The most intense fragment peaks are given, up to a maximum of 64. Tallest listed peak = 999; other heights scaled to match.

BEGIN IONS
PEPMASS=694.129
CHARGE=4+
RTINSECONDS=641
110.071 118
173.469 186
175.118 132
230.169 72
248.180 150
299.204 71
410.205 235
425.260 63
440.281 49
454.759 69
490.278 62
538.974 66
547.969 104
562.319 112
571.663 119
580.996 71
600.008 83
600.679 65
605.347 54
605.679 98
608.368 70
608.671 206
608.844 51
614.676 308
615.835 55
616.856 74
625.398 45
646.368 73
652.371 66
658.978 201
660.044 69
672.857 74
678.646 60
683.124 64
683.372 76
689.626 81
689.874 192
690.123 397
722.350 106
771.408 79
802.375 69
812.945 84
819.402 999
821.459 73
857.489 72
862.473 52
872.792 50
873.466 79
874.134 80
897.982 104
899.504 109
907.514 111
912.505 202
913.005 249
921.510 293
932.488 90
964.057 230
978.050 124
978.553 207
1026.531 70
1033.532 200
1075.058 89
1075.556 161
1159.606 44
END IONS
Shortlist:
#1 [TMT6plex]-RAPAPGEAPRPPNTVTIPC[Carbamidomethyl]HHIR (confidence 99%)
Chemical formula: C118[13C]4H198N39[15N]O32S | Explained intensity: 68% | Bond coverage: 13 of 22 | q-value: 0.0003 | From protein: Putative woronin body protein (CTHT_0014000, G0S1L2) | Taxon: Chaetomium thermophilum
Fragment matches:
110.071  H immonium
175.118  y1
230.169  intact tag
410.205  y6++
425.260  y3
440.281  b2-NH3
454.759  b7++
490.278  b8++
547.969  b14+++
562.319  y4
580.996  b15+++
608.368  b4-NH3
614.676  b16+++
616.856  b10++
625.398  b4
652.371  b17+++
689.626  prec-H2O++++
689.874  prec-NH3++++
690.123  prec-NH3++++ isotope
722.350  y5
771.408  y13++
802.375  y6-NH3
812.945  b14-NH3++
819.402  y6
821.459  b14++
862.473  b15-NH3++
897.982  y15++
912.505  b16-H2O++
913.005  b16-NH3++
921.510  b16++
932.488  y7
978.050  b17++
978.553  b17++ isotope
1026.531  y18++
1033.532  y8
1075.058  y19++
1075.556  y19++ isotope

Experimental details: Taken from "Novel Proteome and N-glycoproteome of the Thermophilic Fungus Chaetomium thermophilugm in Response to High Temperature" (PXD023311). Species: Thermochaetoides thermophila. The digesting enzyme was trypsin. MS2 spectra: HCD, acquired on Q Exactive Plus.